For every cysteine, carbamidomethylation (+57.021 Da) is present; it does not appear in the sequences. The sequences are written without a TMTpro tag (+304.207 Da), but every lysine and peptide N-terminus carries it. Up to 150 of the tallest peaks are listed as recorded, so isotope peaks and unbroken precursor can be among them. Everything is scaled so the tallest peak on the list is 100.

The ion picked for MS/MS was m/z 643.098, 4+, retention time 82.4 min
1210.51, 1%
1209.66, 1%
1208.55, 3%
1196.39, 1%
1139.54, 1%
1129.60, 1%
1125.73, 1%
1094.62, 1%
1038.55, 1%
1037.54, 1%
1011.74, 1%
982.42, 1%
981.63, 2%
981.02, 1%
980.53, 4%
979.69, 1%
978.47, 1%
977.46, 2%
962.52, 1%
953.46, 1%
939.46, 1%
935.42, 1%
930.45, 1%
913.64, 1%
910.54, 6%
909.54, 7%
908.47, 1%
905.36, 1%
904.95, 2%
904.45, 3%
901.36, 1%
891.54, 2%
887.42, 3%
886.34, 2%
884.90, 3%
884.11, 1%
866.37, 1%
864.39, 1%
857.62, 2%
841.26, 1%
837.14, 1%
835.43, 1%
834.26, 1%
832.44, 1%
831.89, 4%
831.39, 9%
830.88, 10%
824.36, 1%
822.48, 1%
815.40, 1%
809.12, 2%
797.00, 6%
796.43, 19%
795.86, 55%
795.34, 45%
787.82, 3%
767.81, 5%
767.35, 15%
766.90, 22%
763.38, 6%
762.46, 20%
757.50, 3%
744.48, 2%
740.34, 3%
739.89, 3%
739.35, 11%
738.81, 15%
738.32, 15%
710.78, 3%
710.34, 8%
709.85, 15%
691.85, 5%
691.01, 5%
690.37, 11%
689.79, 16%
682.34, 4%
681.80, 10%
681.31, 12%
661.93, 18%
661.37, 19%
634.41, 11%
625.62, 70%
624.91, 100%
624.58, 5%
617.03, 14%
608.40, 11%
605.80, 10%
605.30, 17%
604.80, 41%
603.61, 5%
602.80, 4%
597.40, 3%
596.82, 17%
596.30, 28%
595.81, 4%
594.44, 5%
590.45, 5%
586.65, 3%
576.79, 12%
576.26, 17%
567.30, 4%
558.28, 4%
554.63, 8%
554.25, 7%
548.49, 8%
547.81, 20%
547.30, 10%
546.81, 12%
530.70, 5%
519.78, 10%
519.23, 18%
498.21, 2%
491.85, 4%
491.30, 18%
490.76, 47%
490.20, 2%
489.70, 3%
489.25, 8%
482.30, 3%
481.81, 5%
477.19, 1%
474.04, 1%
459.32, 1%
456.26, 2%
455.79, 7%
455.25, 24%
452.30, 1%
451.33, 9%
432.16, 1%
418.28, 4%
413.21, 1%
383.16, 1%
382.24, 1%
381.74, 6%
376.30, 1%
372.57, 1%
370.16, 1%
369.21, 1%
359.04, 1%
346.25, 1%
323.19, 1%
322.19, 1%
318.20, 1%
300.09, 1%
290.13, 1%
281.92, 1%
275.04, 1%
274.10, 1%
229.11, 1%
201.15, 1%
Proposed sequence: LSGEAFAGGGGLGVDPDVVHAIAR
Confidence in the match: high, 99%
Runners-up: -
Mods: only the fixed ones | Chemical formula: C107[13C]7H182N30[15N]2O35 | Theoretical neutral mass: 2568.3621 Da | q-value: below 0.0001 | Protein match: Uridylate kinase (pyrH, A0A291QGT2) | Species: Streptomyces formicae | Observed mass: 2568.363 Da
Fragment annotation: 418.28 is b1, 489.25 is y9^2, 490.76 is b7^2, 546.81 is y10^2, 554.63 is y18^3, 567.30 is y5, 596.30 is y11^2, 604.80 is b11^2, 624.91 is y12^2, 661.37 is b12^2, 681.80 is y13^2, 689.79 is b13^2, 709.85 is y14^2, 738.81 is y15^2, 744.48 is b5-H2O, 762.46 is b5, 763.38 is b5 M+1, 766.90 is y16^2, 795.86 is y17^2, 830.88 is y18^2, 904.45 is y19^2, 909.54 is b6, 910.54 is b6 M+1, 980.53 is b7, 1208.55 is b11, 1209.66 is b11 M+1

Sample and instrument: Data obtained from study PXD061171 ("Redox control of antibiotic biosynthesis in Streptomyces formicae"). Sample source (organism): Streptomyces formicae. Experimental condition: material: whole-cell biomass; medium: SFM agar; time: 5 days growth. Proteins were proteolysed with trypsin. Instrument = Orbitrap Eclipse; fragmentation = CID. Fragment m/z values are accurate only to about 0.5.